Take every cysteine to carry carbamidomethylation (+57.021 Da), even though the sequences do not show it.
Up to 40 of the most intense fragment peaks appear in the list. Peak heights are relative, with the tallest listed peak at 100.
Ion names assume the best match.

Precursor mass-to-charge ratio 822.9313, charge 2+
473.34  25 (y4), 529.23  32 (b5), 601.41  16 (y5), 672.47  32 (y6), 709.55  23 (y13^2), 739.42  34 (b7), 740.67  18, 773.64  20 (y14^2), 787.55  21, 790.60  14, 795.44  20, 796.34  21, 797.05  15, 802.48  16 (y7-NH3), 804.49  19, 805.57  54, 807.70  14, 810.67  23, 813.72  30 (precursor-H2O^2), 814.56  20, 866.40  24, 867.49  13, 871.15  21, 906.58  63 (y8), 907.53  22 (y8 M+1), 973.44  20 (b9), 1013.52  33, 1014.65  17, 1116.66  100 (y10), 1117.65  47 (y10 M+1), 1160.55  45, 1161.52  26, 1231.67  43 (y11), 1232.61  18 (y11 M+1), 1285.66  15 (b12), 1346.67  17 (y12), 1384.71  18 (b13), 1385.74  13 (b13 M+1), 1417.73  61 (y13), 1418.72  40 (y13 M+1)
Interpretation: VQADDPISFAQLVNK
Match probability: 99%
Formula: C73H117N19O24 | Theoretical neutral mass: 1643.8519 Da | Share of listed intensity explained: 63% | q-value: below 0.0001 | Measured neutral mass: 1643.848 Da | Order taken from the database: P6-I7, S8-F9, N14-K15

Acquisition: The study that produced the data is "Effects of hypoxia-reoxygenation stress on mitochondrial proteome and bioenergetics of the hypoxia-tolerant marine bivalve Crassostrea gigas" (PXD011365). The origin of the sample is Magallana gigas. Conditions of this sample: material: gill mitochondria; extract: phosphoprotein-enriched mitochondrial proteins. Enzymatic digestion was performed using trypsin. Fragment m/z values are accurate only to about 0.5.